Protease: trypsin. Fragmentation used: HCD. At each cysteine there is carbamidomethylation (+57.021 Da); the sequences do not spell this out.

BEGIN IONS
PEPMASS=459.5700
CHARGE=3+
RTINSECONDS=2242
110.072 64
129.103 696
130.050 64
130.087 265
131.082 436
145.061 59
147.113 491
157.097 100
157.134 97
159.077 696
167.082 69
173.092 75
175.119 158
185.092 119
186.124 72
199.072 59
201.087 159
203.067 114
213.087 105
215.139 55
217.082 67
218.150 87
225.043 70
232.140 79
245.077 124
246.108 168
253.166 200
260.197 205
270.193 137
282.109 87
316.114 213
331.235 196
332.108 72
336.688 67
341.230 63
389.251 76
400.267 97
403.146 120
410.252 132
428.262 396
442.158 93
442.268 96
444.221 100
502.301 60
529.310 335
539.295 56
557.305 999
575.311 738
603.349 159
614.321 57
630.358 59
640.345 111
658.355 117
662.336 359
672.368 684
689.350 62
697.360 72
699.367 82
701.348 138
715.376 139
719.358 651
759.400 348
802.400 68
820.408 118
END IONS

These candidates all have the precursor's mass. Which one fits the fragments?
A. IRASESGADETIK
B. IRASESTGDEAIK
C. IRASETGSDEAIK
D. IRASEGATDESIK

Option C. The b and y ion matches total 9 for A, 10 for B, 13 for C and 8 for D.

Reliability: probable, 90%
Ions assigned:
557.305: b5
129.103: y1-H2O
159.077: AS internal
719.358: y7
147.113: y1
131.082: AS-CO internal
428.262: b4
662.336: y6
529.310: a5
130.087: y1-NH3
316.114: DEA internal
260.197: y2
253.166: b2-NH3
331.235: y3
246.108: TGS internal
201.087: EA internal
715.376: b7
701.348: y7-H2O
270.193: b2
410.252: b4-H2O
245.077: DE internal
403.146: SDEA internal
820.408: y8
658.355: b6
203.067: SD internal
640.345: b6-H2O
444.221: RASE internal
400.267: a4
442.268: y4-H2O
173.092: EA-CO internal
332.108: SDE internal
697.360: b7-H2O
802.400: b8
217.082: SE internal
341.230: b3
199.072: SE-H2O internal
630.358: a6
145.061: GS internal
539.295: b5-H2O